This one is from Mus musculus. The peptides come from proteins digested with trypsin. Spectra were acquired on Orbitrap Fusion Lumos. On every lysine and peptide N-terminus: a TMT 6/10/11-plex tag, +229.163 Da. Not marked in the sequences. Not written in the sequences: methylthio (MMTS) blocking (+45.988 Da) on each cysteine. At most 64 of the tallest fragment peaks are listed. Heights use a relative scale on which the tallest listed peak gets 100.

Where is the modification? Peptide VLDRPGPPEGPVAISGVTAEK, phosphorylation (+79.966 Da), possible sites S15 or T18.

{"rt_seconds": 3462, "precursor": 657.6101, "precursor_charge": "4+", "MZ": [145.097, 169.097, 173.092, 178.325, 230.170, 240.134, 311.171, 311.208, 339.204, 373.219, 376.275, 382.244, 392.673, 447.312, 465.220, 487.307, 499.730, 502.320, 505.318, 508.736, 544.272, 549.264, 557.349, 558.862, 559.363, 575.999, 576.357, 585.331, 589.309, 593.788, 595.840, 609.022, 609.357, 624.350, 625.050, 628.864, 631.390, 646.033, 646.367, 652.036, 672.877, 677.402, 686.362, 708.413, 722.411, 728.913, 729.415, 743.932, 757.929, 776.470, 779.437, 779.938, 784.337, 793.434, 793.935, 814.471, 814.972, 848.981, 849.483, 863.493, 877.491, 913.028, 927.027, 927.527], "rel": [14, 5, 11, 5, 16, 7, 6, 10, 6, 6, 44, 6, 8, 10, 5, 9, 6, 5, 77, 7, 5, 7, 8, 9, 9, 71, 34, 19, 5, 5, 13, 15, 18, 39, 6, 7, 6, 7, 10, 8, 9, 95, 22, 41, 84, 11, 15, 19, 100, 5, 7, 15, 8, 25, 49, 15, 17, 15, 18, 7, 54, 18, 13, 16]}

It is on S15, making the peptide VLDRPGPPEGPVAIS[+79.9663]GVTAEK. y4++ at 339.204, y4+ at 677.402 and y5+ at 776.470 can be matched with the modification on S15, but not with it on T18.

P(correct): 99%
Explained peaks:
145.097 → int(TA-CO)
173.092 → int(TA)
230.170 → tag ion
339.204 → y4++
376.275 → y1+
487.307 → y2-H2O+
505.318 → y2+
557.349 → b3+
576.357 → y3+
595.840 → b9++
624.350 → b10++
672.877 → b11++
677.402 → y4+
722.411 → b12++
757.929 → b13++
776.470 → y5+
814.471 → b14++
814.972 → b14++ iso1
848.981 → b15-H3PO4++
849.483 → b15-H3PO4++ iso1
877.491 → b16-H3PO4++
927.027 → b17-H3PO4++
927.527 → b17-H3PO4++ iso1